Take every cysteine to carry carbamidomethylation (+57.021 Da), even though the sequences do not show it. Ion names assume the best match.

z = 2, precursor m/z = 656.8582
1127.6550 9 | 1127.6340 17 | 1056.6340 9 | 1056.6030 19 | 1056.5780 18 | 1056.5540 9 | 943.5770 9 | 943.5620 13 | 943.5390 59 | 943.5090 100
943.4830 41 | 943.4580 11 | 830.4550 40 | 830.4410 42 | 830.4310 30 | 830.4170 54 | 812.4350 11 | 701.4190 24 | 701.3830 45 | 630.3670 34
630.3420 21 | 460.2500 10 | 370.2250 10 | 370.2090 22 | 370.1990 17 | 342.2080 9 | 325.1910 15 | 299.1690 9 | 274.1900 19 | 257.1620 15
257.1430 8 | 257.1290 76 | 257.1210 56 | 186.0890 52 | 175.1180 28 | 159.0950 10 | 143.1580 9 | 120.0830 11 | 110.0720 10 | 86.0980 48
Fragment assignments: 86.0980 [immonium L/I], 175.1180 [y1], 186.0890 [b2], 257.1210 [b3], 257.1620 [y2-NH3], 274.1900 [y2], 299.1690 [internal-NAL], 370.2090 [b4], 460.2500 [y4], 630.3670 [y6], 701.3830 [y7], 812.4350 [y8-H2O], 830.4410 [y8], 943.5090 [y9], 1056.6030 [y10], 1127.6340 [y11]
Sequence: ANALIEAGLGEVR
Reliability: firm
PTMs: none
Molecular formula: C56H97N17O19
Theoretical neutral mass: 1311.7147 Da
Matched intensity: 50%
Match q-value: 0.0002
Protein's organism: Streptomyces globisporus
Measured neutral mass: 1311.702 Da

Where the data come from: The biological material was derived from Streptomyces globisporus. Streptomyces isolates from the rhizosphere of wild medicinal plants are screened for novel bioactive compounds, with shotgun proteomics used to support discovery and characterization. Isolates were grown in ISP-4 broth for three days and their intracellular proteins were profiled. Sample details: material: mycelium; setting: rhizosphere isolate of wild medicinal plants; medium: ISP-4 broth; time: 3 days growth; extract: intracellular proteins, tryptic digest. Digest: trypsin. Run on TripleTOF 5600.